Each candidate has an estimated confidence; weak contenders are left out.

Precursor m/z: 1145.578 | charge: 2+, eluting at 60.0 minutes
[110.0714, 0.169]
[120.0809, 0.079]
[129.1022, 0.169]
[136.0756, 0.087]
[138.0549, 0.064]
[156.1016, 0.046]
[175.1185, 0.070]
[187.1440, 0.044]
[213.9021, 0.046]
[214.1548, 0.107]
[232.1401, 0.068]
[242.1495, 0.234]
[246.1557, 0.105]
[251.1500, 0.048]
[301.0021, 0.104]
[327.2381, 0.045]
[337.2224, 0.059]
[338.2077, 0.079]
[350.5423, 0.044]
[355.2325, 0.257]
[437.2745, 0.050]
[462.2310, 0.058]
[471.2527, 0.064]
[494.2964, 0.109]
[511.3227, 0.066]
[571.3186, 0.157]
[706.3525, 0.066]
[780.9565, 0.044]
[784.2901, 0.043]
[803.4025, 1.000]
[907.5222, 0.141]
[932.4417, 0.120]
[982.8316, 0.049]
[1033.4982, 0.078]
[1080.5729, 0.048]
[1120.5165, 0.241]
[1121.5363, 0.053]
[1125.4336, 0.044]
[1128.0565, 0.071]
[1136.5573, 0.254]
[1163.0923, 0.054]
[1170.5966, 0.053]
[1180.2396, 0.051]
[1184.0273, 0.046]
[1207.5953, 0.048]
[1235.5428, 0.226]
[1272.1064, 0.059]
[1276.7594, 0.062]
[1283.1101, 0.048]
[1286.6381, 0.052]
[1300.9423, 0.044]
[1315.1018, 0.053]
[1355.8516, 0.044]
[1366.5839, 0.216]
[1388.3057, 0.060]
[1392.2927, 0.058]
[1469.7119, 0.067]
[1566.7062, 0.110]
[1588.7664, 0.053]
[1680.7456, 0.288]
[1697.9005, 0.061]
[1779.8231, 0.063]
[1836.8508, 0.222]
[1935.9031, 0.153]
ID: QLIVGVNK(lac)MDSTEPPFSEAR
Probability: 0.90
Calculated mass: 2289.1311 Da
Bond coverage: 16 of 19
Neutral mass: 2289.141 Da
Order not shown by the fragments: Q1-L2, P15-F16, S17-E18
Assignments:
- y1, 175.1185
- y2, 246.1557
- y4, 462.2310
- y6, 706.3525
- y7, 803.4025
- y8, 932.4417
- y9, 1033.4982
- y10, 1120.5165
- y11, 1235.5428
- y12, 1366.5839
- y13, 1566.7062
- y14, 1680.7456
- y15, 1779.8231
- y16, 1836.8508
- y17, 1935.9031
- b2, 242.1495
- b3, 355.2325
- b5, 511.3227
- b10, 1170.5966
- b3-H2O, 337.2224
- b3-NH3, 338.2077
- b4-NH3, 437.2745
- b5-NH3, 494.2964
- b8-NH3, 907.5222
- b13-H2O, 1469.7119
- a2, 214.1548
- a3, 327.2381
- p-H2O^2, 1136.5573
- int. GVNK(lac), 471.2527
- immonium F, 120.0809

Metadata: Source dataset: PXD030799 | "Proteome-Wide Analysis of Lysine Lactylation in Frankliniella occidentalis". Species: Frankliniella sp. BIOUG14947-G11. Sample conditions: material: whole insect; extract: anti-lactyllysine immunoaffinity enrichment. enzyme=trypsin. These are HCD spectra acquired on Q Exactive HF.